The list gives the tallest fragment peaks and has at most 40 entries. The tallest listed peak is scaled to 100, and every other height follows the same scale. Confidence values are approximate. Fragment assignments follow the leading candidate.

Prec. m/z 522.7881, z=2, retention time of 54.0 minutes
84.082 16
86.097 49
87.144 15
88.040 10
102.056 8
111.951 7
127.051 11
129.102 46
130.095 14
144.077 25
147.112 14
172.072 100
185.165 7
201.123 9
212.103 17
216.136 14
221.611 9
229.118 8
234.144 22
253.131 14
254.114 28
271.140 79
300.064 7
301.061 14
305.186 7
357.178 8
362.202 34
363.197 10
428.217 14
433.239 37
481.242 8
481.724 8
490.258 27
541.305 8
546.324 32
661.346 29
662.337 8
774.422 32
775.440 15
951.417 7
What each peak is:
147.112	y1 +K
234.144	y2 +S
305.186	y3 +A
362.202	y4 +G
433.239	y5 +A
546.324	y6 +I
661.346	y7 +D
774.422	y8 +L
172.072	b2 +NG
271.140	b3 +V
129.102	y1-H2O
216.136	y2-H2O
253.131	b3-H2O
254.114	b3-NH3
481.242	b5-H2O
144.077	a2
201.123	internal LD-CO
229.118	internal LD
357.178	internal DIAG
84.082	imm K-NH3
86.097	imm L/I
88.040	imm D
Ranking:
1. NGVLDIAGASK, probability 0.99
Modified residues: none
Precursor mass error: +0.5 ppm
Bonds covered: 9 of 10
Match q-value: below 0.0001
Taxon: Streptococcus pneumoniae
Observed mass: 1043.562 Da
Residues whose order the peaks leave open: N1-G2

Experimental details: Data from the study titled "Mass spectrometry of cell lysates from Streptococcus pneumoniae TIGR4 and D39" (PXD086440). Species listed for the study: Streptococcus pneumoniae TIGR4 and Streptococcus pneumoniae D39. Experimental condition: strain: TIGR4; genotype: wild type; material: cell lysate; extract: size-exclusion fractions 4-5, >10 kDa, SDS-PAGE band. The peptides result from digestion with trypsin. Acquired on Q Exactive HF.